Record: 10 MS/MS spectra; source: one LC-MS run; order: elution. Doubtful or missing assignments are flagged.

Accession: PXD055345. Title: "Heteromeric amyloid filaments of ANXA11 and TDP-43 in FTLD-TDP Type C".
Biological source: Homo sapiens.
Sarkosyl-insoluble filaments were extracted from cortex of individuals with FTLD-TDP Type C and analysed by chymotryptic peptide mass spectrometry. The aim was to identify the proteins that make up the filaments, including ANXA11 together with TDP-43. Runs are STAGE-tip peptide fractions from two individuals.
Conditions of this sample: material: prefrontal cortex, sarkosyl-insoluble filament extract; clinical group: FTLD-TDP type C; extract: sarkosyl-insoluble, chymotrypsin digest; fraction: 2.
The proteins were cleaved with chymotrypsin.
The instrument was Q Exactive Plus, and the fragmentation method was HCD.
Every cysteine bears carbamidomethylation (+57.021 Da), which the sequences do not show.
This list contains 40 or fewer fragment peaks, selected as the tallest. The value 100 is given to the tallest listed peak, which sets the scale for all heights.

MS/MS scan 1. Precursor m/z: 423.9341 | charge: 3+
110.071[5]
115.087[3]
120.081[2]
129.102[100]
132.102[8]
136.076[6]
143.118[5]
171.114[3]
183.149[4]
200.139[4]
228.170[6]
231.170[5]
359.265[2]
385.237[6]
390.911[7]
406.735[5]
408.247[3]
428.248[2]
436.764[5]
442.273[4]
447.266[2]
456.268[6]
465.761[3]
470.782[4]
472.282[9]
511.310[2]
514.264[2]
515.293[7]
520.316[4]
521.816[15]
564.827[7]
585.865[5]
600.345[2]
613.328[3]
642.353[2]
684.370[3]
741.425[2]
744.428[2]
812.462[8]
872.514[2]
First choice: VKVAKEQGAKVL, firm
Modified residues: none
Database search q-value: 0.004
Fragment ions:
* 132.102 = y1+
* 231.170 = y2+
* 359.265 = y3+
* 744.428 = y7+
* 872.514 = y8+
* 436.764 = y8++
* 472.282 = y9++
* 521.816 = y10++
* 585.865 = y11++
* 390.911 = y11+++
* 228.170 = b2+
* 456.268 = b9++
* 520.316 = b10++
* 428.248 = y8-NH3++
* 447.266 = b9-H2O++
* 511.310 = b10-H2O++

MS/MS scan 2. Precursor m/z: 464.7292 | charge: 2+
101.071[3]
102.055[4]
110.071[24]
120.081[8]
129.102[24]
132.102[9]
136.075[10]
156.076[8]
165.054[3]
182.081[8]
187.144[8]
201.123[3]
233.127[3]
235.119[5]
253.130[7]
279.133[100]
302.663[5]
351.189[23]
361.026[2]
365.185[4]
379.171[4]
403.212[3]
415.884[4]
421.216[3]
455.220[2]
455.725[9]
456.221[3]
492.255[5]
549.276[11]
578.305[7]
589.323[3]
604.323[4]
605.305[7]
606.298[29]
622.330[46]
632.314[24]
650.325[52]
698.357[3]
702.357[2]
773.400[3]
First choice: RYTAGTPY, good
Modified residues: none
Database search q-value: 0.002
Fragment ions:
* 182.081 = y1+
* 279.133 = y2+
* 421.216 = b3+
* 492.255 = b4+
* 549.276 = b5+
* 650.325 = b6+
* 403.212 = b3-H2O+
* 632.314 = b6-H2O+
* 365.185 = b7-H2O++
* 622.330 = a6+
* 455.725 = p-H2O++
* 136.075 = Imm-Y

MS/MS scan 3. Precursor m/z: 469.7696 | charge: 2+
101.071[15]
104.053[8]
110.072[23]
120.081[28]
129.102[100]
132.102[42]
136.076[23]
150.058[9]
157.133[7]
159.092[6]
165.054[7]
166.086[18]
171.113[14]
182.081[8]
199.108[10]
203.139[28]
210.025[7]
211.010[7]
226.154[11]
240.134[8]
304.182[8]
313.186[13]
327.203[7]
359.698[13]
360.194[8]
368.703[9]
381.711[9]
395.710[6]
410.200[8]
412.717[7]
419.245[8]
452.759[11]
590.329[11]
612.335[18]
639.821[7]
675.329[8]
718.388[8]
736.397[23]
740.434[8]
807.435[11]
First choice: TPKPPSQAL, good
Modified residues: none
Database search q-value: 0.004
Fragment ions:
* 132.102 = y1+
* 203.139 = y2+
* 612.335 = y6+
* 740.434 = y7+
* 419.245 = y8++
* 199.108 = b2+
* 327.203 = b3+
* 736.397 = b7+
* 368.703 = b7++
* 807.435 = b8+
* 313.186 = y3-H2O+
* 590.329 = b6-H2O+
* 718.388 = b7-H2O+
* 359.698 = b7-H2O++
* 395.710 = b8-NH3++
* 171.113 = a2+
* 101.071 = Imm-Q

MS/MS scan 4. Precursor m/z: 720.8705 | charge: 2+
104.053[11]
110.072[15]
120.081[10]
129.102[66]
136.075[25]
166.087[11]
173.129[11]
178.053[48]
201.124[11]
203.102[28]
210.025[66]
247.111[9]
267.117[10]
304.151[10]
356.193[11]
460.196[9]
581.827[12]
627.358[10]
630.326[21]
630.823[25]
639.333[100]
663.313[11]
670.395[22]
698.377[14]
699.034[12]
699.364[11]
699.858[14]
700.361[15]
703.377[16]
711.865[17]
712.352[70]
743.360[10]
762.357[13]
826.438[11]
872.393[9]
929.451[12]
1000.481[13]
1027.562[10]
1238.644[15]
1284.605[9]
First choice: RILGEEQYNRY, tentative / KPSQAETPRWGSP, speculative
Different peptides fit this precursor.
Fragment ions for the first candidate:
* 743.360 = y5+
* 872.393 = y6+
* 1284.605 = y10+
* 698.377 = b6+
* 826.438 = b7+
* 630.326 = b10++
* 711.865 = p-H2O++
* 712.352 = p-NH3++
* 136.075 = Imm-Y
* 630.823 = b10++ M+1

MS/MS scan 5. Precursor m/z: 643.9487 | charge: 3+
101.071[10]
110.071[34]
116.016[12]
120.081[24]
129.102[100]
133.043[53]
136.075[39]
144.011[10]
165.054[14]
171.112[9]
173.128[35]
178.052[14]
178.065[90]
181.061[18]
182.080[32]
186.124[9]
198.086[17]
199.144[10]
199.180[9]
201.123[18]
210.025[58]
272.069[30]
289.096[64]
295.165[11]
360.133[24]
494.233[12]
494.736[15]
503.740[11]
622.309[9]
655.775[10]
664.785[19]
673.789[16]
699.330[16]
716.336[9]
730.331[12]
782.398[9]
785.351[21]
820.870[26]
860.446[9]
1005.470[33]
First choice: unknown

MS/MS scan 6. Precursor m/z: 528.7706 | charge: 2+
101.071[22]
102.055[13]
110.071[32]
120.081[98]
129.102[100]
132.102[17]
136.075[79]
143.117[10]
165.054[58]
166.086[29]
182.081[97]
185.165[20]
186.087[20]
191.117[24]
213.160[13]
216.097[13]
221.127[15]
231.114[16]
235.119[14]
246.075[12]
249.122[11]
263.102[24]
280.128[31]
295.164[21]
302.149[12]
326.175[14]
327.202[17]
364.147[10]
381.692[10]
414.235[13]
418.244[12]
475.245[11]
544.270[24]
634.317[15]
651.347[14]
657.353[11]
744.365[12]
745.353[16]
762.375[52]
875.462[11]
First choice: AFKASEQIY, good
Modified residues: none
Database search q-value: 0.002
Fragment ions:
* 182.081 = y1+
* 295.164 = y2+
* 418.244 = b4+
* 634.317 = b6+
* 762.375 = b7+
* 381.692 = b7++
* 875.462 = b8+
* 744.365 = b7-H2O+
* 745.353 = b7-NH3+
* 191.117 = a2+
* 101.071 = Imm-Q
* 102.055 = Imm-E
* 120.081 = Imm-F
* 136.075 = Imm-Y

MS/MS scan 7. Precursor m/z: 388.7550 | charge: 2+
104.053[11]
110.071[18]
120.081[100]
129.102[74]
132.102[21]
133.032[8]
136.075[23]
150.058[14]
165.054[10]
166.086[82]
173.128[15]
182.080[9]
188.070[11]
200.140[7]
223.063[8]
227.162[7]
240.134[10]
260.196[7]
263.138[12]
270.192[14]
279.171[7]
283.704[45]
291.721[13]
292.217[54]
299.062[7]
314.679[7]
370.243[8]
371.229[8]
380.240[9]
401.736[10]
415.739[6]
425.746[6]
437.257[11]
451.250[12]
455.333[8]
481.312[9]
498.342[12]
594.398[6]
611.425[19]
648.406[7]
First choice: KAKGILF, tentative
Fragment ions:
* 166.086 = y1+
* 279.171 = y2+
* 648.406 = y6+
* 200.140 = b2+
* 498.342 = b5+
* 611.425 = b6+
* 481.312 = b5-NH3+
* 594.398 = b6-NH3+
* 380.240 = p-NH3++
* 370.243 = internal AKGI
* 120.081 = Imm-F

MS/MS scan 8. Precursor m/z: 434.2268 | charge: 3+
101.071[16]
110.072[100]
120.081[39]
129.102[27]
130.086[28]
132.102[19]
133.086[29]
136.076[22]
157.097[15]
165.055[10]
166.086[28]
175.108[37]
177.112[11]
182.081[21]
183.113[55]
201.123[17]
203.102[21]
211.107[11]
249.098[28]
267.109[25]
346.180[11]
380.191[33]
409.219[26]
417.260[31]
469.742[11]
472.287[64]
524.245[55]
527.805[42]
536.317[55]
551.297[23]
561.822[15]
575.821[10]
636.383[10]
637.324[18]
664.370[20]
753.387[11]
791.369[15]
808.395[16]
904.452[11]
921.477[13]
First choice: IEHIGNLDRAY, firm
Modified residues: none
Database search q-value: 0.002
Fragment ions:
* 182.081 = y1+
* 409.219 = y3+
* 524.245 = y4+
* 637.324 = y5+
* 808.395 = y7+
* 921.477 = y8+
* 380.191 = b3+
* 791.369 = y7-NH3+
* 904.452 = y8-NH3+
* 551.297 = b10-H2O++
* 110.072 = Imm-H
* 136.076 = Imm-Y

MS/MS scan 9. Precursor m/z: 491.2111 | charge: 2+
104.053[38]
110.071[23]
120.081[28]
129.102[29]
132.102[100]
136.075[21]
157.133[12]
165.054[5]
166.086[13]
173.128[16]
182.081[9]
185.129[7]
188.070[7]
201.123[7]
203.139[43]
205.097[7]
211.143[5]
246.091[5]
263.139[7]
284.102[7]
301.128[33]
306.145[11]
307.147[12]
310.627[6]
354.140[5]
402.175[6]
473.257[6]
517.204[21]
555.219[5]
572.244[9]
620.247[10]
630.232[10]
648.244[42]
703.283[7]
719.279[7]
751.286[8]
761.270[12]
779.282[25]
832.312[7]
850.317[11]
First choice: YHTDMMAL, good
Modified residues: none
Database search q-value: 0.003
Fragment ions:
* 132.102 = y1+
* 203.139 = y2+
* 301.128 = b2+
* 402.175 = b3+
* 517.204 = b4+
* 648.244 = b5+
* 779.282 = b6+
* 850.317 = b7+
* 185.129 = y2-H2O+
* 630.232 = b5-H2O+
* 761.270 = b6-H2O+
* 832.312 = b7-H2O+
* 620.247 = a5+
* 751.286 = a6+
* 354.140 = internal HTD
* 104.053 = Imm-M
* 110.071 = Imm-H
* 136.075 = Imm-Y

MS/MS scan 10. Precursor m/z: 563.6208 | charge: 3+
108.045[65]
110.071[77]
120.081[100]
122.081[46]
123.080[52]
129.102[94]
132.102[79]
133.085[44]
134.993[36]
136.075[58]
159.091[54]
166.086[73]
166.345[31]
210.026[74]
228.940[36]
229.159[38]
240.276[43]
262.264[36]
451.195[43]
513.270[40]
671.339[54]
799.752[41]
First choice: unassigned